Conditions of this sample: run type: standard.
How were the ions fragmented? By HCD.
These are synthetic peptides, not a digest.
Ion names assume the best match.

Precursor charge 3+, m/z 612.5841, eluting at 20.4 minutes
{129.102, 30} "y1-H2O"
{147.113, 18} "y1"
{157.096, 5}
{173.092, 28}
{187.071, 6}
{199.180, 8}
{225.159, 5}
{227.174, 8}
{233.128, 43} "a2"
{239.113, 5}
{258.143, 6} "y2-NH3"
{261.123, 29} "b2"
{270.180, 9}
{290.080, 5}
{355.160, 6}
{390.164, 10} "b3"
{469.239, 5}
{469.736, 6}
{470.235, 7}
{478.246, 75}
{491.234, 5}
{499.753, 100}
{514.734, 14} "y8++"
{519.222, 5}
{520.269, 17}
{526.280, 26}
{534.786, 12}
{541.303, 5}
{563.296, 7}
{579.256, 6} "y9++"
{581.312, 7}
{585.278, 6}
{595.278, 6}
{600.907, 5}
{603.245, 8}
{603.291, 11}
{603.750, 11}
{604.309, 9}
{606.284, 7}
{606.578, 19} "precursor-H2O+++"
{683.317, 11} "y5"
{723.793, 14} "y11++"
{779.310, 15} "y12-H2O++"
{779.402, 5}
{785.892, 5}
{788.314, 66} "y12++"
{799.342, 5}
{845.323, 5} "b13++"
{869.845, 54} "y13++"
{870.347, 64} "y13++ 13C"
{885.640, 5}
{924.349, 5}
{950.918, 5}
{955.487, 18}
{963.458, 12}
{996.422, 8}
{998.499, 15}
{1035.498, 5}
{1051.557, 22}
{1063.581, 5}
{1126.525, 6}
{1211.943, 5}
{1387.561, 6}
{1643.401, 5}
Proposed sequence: PYEC(+57.02)EEC(+57.02)GKC(+57.02)FTQK (confidence 99%)
Molecular formula: C76H114N20O27S3
Precursor mass error: -1.1 ppm
Share of listed intensity explained: 42%
Residues the ladder does not order: C4-E5, C7-K9, C10-Q13